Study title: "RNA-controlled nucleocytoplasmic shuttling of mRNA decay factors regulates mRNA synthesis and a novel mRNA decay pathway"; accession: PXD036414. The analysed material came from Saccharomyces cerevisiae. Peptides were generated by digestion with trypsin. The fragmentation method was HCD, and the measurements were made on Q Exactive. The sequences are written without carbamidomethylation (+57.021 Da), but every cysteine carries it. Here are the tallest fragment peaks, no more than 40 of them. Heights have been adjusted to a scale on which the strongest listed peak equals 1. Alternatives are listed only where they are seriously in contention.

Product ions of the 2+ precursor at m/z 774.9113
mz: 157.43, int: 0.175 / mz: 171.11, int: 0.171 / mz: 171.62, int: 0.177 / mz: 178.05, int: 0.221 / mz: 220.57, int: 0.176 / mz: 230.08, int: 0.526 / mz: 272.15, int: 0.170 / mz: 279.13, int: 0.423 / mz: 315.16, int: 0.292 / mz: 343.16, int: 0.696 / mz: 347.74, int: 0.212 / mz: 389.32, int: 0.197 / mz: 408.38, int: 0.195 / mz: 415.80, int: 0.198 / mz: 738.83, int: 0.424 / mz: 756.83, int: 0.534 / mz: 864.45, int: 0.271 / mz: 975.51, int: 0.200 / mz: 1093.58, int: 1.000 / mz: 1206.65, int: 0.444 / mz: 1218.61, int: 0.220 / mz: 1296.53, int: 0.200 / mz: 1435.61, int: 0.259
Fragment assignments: internal GL = 171.11 | b3 = 230.08 | a4 = 315.16 | b4 = 343.16 | y9-NH3 = 975.51 | y10 = 1093.58 | y11 = 1206.65
Candidate: DGGLITQTTIISSDK (fairly confident, 90%)
Chemical formula: C65H113N17O26
Precursor error: +2.4 ppm
Bond coverage: 3 of 14
Source protein: Ribosome biogenesis protein MAK21 (MAK21, Q12176)
Protein positions: 196-210
Protein's organism: Saccharomyces cerevisiae
Order not shown by the fragments: D1-G3, T6-K15